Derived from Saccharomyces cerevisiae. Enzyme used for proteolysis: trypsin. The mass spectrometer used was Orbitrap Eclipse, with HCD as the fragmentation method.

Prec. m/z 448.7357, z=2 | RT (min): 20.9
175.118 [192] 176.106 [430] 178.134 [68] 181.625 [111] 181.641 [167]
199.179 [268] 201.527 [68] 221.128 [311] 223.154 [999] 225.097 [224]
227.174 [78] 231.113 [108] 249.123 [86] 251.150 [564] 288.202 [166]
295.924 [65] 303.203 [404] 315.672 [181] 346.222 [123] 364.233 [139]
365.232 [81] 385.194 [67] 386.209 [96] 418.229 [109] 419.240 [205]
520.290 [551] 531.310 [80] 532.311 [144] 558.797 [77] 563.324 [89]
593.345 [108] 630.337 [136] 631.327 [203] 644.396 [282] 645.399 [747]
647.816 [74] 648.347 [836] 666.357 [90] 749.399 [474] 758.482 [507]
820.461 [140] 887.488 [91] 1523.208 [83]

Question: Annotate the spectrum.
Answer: 175.118 (y1), 221.128 (a2), 231.113 (b2-H2O), 249.123 (b2), 288.202 (y2), 315.672 (y5-H2O(2+)), 419.240 (y3), 520.290 (y4), 630.337 (y5-H2O), 631.327 (y5-NH3), 648.347 (y5), 749.399 (y6)

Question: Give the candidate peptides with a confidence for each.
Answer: FTQTMLR
Probability correct: 99%
Other possibilities: -
Further peaks fit a co-eluting peptide: HIIIDGVK [z=2] - 251.150 (b2), 303.203 (y3), 364.233 (b3), 418.229 (y4), 531.310 (y5), 644.396 (y6)